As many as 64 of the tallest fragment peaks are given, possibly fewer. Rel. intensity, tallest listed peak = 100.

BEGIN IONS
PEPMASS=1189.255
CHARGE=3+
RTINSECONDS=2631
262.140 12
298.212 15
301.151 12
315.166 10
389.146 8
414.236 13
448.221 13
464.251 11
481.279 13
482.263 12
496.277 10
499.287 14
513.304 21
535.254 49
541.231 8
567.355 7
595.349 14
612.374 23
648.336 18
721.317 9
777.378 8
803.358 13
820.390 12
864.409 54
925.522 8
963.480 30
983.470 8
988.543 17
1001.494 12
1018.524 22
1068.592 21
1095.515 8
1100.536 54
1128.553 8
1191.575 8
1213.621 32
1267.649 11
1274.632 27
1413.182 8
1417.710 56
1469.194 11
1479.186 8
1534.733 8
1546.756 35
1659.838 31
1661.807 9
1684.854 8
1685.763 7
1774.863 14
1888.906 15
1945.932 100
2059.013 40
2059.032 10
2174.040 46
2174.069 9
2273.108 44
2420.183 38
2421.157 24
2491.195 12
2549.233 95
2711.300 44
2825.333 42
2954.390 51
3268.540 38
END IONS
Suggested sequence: VVVSNIENYGAFVDIGNDIEGFLHVSEISWDK (firm)
Monoisotopic mass: 3564.7413 Da | Intensity explained: 75% | Bond coverage: 26 of 31 | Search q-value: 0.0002 | Measured neutral mass: 3564.743 Da
Annotation:
* 262.140 = y2
* 298.212 = b3
* 301.151 = int(VSN)
* 315.166 = int(SNI)
* 389.146 = int(SWD)
* 414.236 = int(VSNI)
* 448.221 = y3
* 481.279 = b5-H2O
* 482.263 = b5-NH3
* 499.287 = b5
* 535.254 = y4
* 595.349 = b6-NH3
* 612.374 = b6
* 648.336 = y5
* 777.378 = y6
* 864.409 = y7
* 963.480 = y8
* 1001.494 = b9-NH3
* 1018.524 = b9
* 1100.536 = y9
* 1213.621 = y10
* 1274.632 = y23++
* 1413.182 = y25++
* 1417.710 = y12
* 1469.194 = y26-NH3++
* 1546.756 = y13
* 1659.838 = y14
* 1774.863 = y15
* 1888.906 = y16
* 1945.932 = y17
* 2059.013 = y18
* 2174.040 = y19
* 2273.108 = y20
* 2420.183 = y21
* 2491.195 = y22
* 2711.300 = y24
* 2825.333 = y25
* 2954.390 = y26
* 3268.540 = y29

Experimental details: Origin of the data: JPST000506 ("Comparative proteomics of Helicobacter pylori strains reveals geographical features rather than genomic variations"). Conditions of this sample: organism: Helicobacter pylori. Protease: trypsin.